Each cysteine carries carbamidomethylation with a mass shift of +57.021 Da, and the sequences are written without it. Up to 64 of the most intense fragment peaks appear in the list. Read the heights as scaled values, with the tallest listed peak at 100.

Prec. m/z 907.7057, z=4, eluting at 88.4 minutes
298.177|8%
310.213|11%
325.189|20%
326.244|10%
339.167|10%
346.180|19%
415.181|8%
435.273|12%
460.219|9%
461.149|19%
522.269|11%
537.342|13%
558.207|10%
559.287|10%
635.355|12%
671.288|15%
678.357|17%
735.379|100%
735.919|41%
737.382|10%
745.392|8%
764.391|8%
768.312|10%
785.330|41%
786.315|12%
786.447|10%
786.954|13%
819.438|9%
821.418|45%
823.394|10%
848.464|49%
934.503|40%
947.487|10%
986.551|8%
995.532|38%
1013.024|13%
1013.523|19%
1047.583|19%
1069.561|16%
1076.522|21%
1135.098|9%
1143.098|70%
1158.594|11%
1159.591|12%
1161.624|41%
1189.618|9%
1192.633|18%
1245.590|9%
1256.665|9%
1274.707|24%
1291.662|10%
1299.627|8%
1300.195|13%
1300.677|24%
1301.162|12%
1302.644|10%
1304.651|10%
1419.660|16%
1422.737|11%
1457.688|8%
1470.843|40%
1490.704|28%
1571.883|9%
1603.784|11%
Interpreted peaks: 435.273 is y3 +IFR, 678.357 is y5 +NE, 735.379 is y6 +G, 848.464 is y7 +I, 995.532 is y8 +F, 1158.594 is y9 +Y, 1302.644 is y11 +GS, 1013.024 is y17(2+), 1069.561 is y18(2+) +I, 1143.098 is y19(2+) +F, 1192.633 is y20(2+) +V, 1256.665 is y21(2+) +Q, 461.149 is b4, 558.207 is b5 +P, 671.288 is b6 +I, 785.330 is b7 +N, 1603.784 is b14, 1291.662 is y22-NH3(2+), 768.312 is b7-NH3, 325.189 is int. PIN, 460.219 is int. PFSQ, 559.287 is int. PFSQV, 1013.523 is y17(2+) isotope, 1159.591 is y9 isotope
Ranked matches:
1. TDEDPINPFSQVFILRPNNQGSYFIGNEIFR (confidence 99%)
Modifications: none | Chemical formula: C165H243N43O50 | Precursor mass error: +3.9 ppm | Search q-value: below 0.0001 | Order not shown by the fragments: T1-D4, P8-S10, L15-Q20, G21-S22, N27-E28, I29-R31

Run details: Digestion was done with trypsin. Precursors were fragmented using HCD.